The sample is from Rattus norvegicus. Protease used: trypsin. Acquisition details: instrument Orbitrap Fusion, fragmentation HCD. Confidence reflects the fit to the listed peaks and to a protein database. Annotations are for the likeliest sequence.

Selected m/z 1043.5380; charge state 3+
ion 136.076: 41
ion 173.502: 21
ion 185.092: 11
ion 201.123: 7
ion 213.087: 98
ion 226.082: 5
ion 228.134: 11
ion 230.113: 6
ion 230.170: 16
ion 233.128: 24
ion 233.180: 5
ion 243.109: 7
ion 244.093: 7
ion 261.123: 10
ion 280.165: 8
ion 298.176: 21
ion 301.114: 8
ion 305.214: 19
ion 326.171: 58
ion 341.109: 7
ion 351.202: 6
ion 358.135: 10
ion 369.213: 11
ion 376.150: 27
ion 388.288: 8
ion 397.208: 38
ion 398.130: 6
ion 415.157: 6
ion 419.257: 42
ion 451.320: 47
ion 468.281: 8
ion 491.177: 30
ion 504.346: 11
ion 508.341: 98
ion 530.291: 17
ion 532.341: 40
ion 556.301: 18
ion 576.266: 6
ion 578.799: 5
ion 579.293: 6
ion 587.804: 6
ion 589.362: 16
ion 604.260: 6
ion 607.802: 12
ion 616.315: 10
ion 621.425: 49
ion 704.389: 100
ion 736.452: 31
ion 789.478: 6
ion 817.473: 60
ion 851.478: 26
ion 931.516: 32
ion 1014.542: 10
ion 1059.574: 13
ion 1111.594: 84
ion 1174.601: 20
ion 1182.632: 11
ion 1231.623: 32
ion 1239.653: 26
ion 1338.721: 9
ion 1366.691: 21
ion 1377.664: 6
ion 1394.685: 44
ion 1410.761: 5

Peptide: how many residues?
24 residues.

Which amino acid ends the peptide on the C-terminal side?
Residue: lysine (K).

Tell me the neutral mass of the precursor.
3127.592 Da. Working: subtract the proton mass 1.00728 from the m/z, then multiply by 3.

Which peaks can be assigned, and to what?
451.320	y1 +K[TMTpro]
508.341	y2 +G
621.425	y3 +L
736.452	y4 +D
851.478	y5 +D
1014.542	y6 +Y
1111.594	y7 +P
556.301	y7²⁺
1182.632	y8 +A
1239.653	y9 +G
1338.721	y10 +V
419.257	b1 +[TMTpro]-N
532.341	b2 +I
589.362	b3 +G
704.389	b4 +D
817.473	b5 +I
931.516	b6 +N
1059.574	b7 +Q
1174.601	b8 +D
1231.623	b9 +G
1394.685	b10 +Y
1377.664	b10-NH3
504.346	a2
789.478	a5
1366.691	a10
185.092	PD-CO internal
213.087	PD internal
228.134	IN internal
233.128	YP-CO internal
243.109	NQ internal
244.093	QD internal
261.123	YP internal
301.114	QDG internal
326.171	PDI internal
358.135	NQD internal
376.150	YPD internal
397.208	PDIA internal
415.157	NQDG internal
491.177	PYDD internal
604.260	PYDDL internal
136.076	Imm-Y
305.214	tag ion

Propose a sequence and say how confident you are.
  [TMTpro]-NIGDINQDGYPDIAVGAPYDDLGK[TMTpro], 99%

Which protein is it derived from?
Integrin subunit alpha 6 (Itga6, A0ABK0LL92), residues 422 to 445.

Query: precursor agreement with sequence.
theoretical_mz=1043.5392; error=-1.2 ppm.

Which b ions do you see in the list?
b1, b2, b3, b4, b5, b6, b7, b8, b9 and b10.